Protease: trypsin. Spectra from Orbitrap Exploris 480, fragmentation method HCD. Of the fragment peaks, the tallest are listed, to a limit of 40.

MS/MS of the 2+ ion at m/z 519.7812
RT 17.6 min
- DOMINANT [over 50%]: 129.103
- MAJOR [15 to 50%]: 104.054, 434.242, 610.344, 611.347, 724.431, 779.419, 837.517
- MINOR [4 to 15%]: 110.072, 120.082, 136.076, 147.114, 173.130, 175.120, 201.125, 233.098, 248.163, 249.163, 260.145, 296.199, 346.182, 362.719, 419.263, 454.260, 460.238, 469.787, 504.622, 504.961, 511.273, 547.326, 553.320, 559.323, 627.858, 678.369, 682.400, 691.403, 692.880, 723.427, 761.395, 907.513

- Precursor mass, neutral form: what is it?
  Computed: 1037.548 Da. Method: (m/z − 1.00728) × 2.

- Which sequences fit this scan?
  1. MKTMIWTK (99%)

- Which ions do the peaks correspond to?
  129.103: y1-H2O
779.419: y6
434.242: y3
104.054: Imm-M
678.369: y5
454.260: y7 2+
260.145: b2
907.513: y7
147.114: y1
547.326: y4
248.163: y2
346.182: int TMI
511.273: p-NH3 2+

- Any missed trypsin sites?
  Total missed: 1 (after K2).

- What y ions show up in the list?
  y1, y2, y3, y4, y5, y6 and y7.